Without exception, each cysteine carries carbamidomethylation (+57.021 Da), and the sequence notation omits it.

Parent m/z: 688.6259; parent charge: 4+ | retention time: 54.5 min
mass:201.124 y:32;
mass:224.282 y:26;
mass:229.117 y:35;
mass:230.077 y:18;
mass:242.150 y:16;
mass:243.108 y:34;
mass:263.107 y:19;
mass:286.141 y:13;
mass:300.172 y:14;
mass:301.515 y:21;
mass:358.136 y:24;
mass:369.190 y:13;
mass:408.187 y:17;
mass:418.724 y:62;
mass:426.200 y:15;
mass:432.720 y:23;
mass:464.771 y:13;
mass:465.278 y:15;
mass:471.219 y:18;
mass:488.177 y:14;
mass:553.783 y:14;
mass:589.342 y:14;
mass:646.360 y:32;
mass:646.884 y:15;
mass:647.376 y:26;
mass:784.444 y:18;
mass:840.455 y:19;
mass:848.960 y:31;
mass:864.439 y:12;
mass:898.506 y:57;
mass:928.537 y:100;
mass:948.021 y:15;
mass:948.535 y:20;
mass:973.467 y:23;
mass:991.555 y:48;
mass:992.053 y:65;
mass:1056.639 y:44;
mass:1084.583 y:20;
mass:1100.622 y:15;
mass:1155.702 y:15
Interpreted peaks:
201.124	a2
229.117	b2
230.077	internal DGG
242.150	internal QL
243.108	internal GGQ
286.141	b3
300.172	internal LW
358.136	internal DGGQ
464.771	y9++
471.219	b5
589.342	y5
646.360	y6
646.884	y12++
784.444	y14++
840.455	y15-NH3++
848.960	y15++
898.506	y16++
928.537	y9
948.021	y17++
991.555	y18++
992.053	y18++ isotope
1056.639	y10
1084.583	y19++
1155.702	y11
Call: LDGGQLWSVVEFQHVKPGKGPAFVR
ID confidence: 0.99
Formula: C128H195N35O33 | Error: +3.2 ppm | Matched intensity: 68% | Backbone bonds with an ion: 15 of 24 | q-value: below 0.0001 | From protein: Elongation factor P (efp, A0ABY6I264)

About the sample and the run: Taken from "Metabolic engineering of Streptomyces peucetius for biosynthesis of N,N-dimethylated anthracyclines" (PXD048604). The sample was prepared from Streptomyces peucetius subsp. caesius. Biomass lysed in SDS buffer, chloroform-methanol precipitation, RapiGest, DTT/iodoacetamide, trypsin digestion, StageTip C18 desalting; nanoLC (HSS T3 C18) on Q Exactive HF, positive DDA, MaxQuant LFQ. Cleavage enzyme: trypsin. The measurements used Q Exactive HF as the mass spectrometer and HCD for fragmentation.